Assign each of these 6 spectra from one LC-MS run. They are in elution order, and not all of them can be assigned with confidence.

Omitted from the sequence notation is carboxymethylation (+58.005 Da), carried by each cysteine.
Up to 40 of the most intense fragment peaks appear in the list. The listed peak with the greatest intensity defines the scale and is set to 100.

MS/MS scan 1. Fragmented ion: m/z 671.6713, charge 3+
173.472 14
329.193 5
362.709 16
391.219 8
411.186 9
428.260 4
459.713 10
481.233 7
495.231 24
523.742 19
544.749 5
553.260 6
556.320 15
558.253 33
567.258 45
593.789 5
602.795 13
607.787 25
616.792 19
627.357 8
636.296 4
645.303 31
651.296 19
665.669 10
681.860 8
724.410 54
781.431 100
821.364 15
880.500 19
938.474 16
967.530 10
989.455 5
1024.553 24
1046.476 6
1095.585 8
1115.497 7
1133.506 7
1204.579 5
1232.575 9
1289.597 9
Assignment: HGNRGEP[Oxidation]GPAGSVGPAGAVGPR
Posterior probability: 75%
Marked peaks: 329.193 y3 | 362.709 y8++ | 391.219 y9++ | 411.186 b8++ | 428.260 y4 | 459.713 b9++ | 495.231 b10++ | 523.742 b11++ | 556.320 y6 | 558.253 b12-H2O++ | 567.258 b12++ | 607.787 b13-H2O++ | 616.792 b13++ | 627.357 y7 | 636.296 b14-H2O++ | 645.303 b14++ | 651.296 b6 | 665.669 prec-H2O+++ | 681.860 y16++ | 724.410 y8 | 781.431 y9 | 821.364 b8 | 880.500 y10 | 938.474 y21++ | 967.530 y11 | 989.455 b10 | 1024.553 y12 | 1046.476 b11 | 1095.585 y13 | 1115.497 b12-H2O | 1133.506 b12 | 1204.579 a13 | 1232.575 b13 | 1289.597 b14

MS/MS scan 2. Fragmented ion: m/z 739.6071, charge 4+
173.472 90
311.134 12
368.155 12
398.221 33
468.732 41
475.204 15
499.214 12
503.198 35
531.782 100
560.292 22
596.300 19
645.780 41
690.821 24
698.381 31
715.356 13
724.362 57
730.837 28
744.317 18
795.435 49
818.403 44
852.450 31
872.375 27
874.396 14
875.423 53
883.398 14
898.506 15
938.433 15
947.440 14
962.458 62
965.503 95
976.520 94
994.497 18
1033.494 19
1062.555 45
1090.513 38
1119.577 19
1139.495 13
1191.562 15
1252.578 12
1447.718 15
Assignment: GAP[Oxidation]GEKGEGGP[Oxidation]P[Oxidation]GIAGQP[Oxidation]GGTGPP[Oxidation]GPP[Oxidation]GPQGVK
Posterior probability: 30%
Marked peaks: 398.221 y8++ | 531.782 y11++ | 560.292 y12++ | 690.821 b16++ | 698.381 y7 | 715.356 y16-H2O++ | 724.362 y16++ | 795.435 y8 | 852.450 y9 | 938.433 b22-H2O++ | 965.503 y10 | 1062.555 y11 | 1119.577 y12 | 1139.495 b13 | 1191.562 y27-H2O++ | 1252.578 b14 | 1447.718 y16

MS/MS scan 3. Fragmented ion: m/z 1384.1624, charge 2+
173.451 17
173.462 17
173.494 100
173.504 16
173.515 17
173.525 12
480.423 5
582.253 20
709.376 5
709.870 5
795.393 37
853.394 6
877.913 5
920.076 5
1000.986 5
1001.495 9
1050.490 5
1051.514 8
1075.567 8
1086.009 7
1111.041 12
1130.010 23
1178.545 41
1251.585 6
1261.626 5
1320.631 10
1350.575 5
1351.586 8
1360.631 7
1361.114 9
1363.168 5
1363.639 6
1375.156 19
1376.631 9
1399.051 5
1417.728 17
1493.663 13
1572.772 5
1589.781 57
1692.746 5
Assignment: none found

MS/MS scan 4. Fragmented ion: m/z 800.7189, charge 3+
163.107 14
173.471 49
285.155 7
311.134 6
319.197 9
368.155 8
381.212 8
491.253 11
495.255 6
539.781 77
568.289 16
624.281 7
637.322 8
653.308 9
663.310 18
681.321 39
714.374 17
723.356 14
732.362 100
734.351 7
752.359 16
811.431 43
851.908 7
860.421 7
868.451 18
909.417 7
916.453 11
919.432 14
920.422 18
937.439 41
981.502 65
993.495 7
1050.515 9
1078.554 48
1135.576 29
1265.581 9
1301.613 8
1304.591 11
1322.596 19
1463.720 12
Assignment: none found

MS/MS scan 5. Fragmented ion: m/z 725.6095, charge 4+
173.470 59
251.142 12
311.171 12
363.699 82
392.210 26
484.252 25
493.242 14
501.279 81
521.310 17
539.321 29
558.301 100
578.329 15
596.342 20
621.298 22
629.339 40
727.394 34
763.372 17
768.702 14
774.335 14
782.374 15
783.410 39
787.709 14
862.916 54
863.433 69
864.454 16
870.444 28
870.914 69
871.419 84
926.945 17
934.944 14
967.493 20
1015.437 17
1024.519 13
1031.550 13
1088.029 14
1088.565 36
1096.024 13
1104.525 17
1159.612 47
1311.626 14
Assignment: GLTGPIGP[Oxidation]P[Oxidation]GPAGAP[Oxidation]GDKGETGPSGPAGPTGAR
Posterior probability: 25%
Other candidates: GLTGPIGPP[Oxidation]GP[Oxidation]AGAP[Oxidation]GDKGETGPSGPAGPTGAR, 5%
Marked peaks (top candidate): 251.142 y5++ | 311.171 b4-H2O | 363.699 y8++ | 392.210 y9++ | 484.252 y11++ | 501.279 y5 | 521.310 b6-H2O | 539.321 b6 | 558.301 y6 | 578.329 b7-H2O | 596.342 b7 | 629.339 y7 | 768.702 y26+++ | 783.410 y9 | 787.709 y27+++ | 862.916 y19++ | 870.444 y10 | 926.945 y21++ | 967.493 y11 | 1024.519 y12 | 1096.024 y25++ | 1311.626 y15

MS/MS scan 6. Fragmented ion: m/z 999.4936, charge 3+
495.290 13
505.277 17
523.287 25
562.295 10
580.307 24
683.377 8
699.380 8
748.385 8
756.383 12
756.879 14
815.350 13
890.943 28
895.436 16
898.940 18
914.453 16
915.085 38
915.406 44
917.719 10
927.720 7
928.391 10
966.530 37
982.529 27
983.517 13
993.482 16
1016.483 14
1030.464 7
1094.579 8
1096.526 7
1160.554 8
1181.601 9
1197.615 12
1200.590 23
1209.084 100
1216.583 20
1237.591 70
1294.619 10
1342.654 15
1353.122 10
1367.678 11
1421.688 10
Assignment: GPTGPIGPP[Oxidation]GP[Oxidation]AGQP[Oxidation]GDKGESGAP[Oxidation]GLP[Oxidation]GIAGPR
Posterior probability: 30%
Marked peaks: 495.290 a6 | 505.277 b6-H2O | 523.287 b6 | 562.295 b7-H2O | 580.307 b7 | 683.377 y7 | 748.385 y16++ | 890.943 y19++ | 966.530 y10 | 993.482 prec-H2O+++ | 1094.579 y12 | 1160.554 y25++ | 1209.084 y26++ | 1216.583 b14 | 1237.591 y27++ | 1342.654 y29++ | 1367.678 y15 | 1421.688 y31++

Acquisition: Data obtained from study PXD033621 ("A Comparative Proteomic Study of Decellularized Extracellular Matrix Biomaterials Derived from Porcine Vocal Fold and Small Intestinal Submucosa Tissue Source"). The sample analysed here came from Sus scrofa. Experimental condition: material: small intestinal submucosa; treatment: decellularized (commercial). enzyme=trypsin. Spectrometer: Orbitrap Fusion.